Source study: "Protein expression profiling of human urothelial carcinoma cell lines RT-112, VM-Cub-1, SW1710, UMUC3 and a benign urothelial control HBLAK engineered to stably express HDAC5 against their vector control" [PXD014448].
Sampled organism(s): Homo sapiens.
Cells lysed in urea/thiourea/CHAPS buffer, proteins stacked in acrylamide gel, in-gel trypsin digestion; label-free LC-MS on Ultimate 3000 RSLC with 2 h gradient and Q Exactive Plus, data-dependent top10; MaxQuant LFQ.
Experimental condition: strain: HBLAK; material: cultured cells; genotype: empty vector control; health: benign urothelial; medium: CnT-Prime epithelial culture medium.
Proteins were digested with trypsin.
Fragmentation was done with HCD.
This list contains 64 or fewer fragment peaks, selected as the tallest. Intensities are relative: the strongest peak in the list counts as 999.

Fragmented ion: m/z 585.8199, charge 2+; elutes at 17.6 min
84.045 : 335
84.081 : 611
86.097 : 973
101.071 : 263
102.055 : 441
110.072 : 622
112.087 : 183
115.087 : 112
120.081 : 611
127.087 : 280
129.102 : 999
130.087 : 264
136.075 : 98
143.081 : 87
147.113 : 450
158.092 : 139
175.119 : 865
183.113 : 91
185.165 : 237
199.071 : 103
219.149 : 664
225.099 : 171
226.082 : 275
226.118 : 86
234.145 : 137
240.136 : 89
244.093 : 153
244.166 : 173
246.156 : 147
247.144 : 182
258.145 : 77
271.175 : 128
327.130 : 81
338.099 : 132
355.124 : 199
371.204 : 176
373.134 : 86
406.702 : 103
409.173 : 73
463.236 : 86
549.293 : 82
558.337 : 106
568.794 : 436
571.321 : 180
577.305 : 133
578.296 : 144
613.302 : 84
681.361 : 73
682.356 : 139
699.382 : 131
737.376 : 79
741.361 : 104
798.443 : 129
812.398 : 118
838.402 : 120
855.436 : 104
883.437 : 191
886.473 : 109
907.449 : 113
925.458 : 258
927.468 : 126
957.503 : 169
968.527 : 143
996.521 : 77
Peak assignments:
* 175.119 = y1 +R
* 558.337 = y5
* 886.473 = y8 +QAE
* 957.503 = y9 +A
* 613.302 = b5
* 741.361 = b6 +Q
* 812.398 = b7 +A
* 406.702 = b7(2+)
* 883.437 = b8 +A
* 996.521 = b9 +L
* 158.092 = y1-NH3
* 271.175 = y2-NH3
* 855.436 = a8
* 968.527 = a9
* 577.305 = parent-NH3(2+)
* 84.045 = immonium E-H2O
* 86.097 = immonium L/I
* 101.071 = immonium Q
* 102.055 = immonium E
* 112.087 = immonium R-NH3
ID: (cam)-RAQAEQAALR (more likely than not)
Observed mass: 1169.625 Da